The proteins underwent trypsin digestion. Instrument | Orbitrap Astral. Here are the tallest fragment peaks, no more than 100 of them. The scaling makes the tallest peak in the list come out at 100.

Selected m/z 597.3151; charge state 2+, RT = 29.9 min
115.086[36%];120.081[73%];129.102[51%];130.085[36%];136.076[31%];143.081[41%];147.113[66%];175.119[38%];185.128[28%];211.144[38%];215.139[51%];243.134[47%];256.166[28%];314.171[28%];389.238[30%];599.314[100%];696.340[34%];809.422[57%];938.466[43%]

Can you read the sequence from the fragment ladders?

Precursor neutral mass is 1192.616 Da (m/z 597.3151, charge state 2+).

Series: y; read from: C-terminus; start: water plus a proton (19.018):
y1 147.113: +128.095 = K
y3 389.238: +242.125 = a gap, perhaps E + L/I, or K + N
y5 696.340: +307.102 = a gap, perhaps C(+57.02) + F
y6 809.422: +113.082 = L/I
y7 938.466: +129.044 = E
Interval from the last y ion to the full peptide (MH+): 255.16 = a gap, perhaps R + V

b ions read from the N-terminal end; the starting point is a proton (1.007):
b2 143.081: +142.074 = a mass that would fit A + A
b3 256.166: +113.085 = L/I

Reading, N- to C-terminus: [142.074 Da]LEL[307.102 Da][242.125 Da]K (unresolved stretches are given as masses). Mass does not tell L from I, so L stands for either.

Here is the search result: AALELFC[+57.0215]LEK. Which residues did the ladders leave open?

142.074: AA, 142.074 by calculation
307.102: FC[+57.0215], 307.099 by calculation
242.125: LE, 242.127 by calculation
Its calculated mass is 1192.616 Da, and the precursor gives 1192.616.

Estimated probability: 99%
Ions assigned:
m/z 120.081: F immonium
m/z 147.113: y1
m/z 809.422: y6
m/z 215.139: LE-CO internal
m/z 129.102: y1-H2O
m/z 243.134: LE internal
m/z 938.466: y7
m/z 143.081: b2
m/z 130.085: y1-NH3
m/z 115.086: a2
m/z 696.340: y5
m/z 389.238: y3
m/z 314.171: ALE internal
m/z 256.166: b3
m/z 185.128: AL internal